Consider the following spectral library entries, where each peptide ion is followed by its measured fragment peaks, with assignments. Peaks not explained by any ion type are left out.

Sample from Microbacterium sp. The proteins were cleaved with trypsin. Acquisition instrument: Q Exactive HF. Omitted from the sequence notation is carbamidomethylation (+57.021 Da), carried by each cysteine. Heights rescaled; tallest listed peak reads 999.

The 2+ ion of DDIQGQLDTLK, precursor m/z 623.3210
86.097 999 immonium L/I
101.072 91 immonium Q
129.102 78 y1-H2O
130.086 28 y1-NH3
147.113 94 y1
186.087 23 QG internal
201.124 30 DI-CO internal
203.066 67 a2
215.138 15 TL internal
217.081 20 DT internal
229.118 15 DI internal
231.062 186 b2
242.149 91 IQ internal
260.196 30 y2
316.151 48 a3
344.145 52 b3
361.245 111 y3
476.272 73 y4
589.358 72 y5
717.415 17 y6
774.436 398 y7
884.479 53 y8-H2O
885.468 220 y8-NH3
902.498 147 y8
1015.585 24 y9
Assignment confidence: very strong, 99%

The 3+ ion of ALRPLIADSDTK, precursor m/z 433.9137
129.102 472 y1-H2O
130.086 111 y1-NH3
147.113 216 y1
157.134 291 a2
185.128 68 b2
187.071 107 AD internal
248.160 590 y2
450.220 188 y4
523.371 298 a5
551.368 999 b5
565.245 232 y5
636.284 388 y6
664.450 202 b6
Assignment confidence: very strong, 99%

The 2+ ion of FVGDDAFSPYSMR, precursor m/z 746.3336
120.081 999 immonium F
136.076 80 immonium Y
175.119 158 y1
219.115 47 AF internal
219.149 876 a2
247.144 205 b2
288.081 44 GDD internal
653.303 232 y5
740.334 234 y6
887.407 260 y7
958.446 216 y8
1073.486 159 y9
1188.511 40 y10
1245.516 698 y11
Assignment confidence: very strong, 99%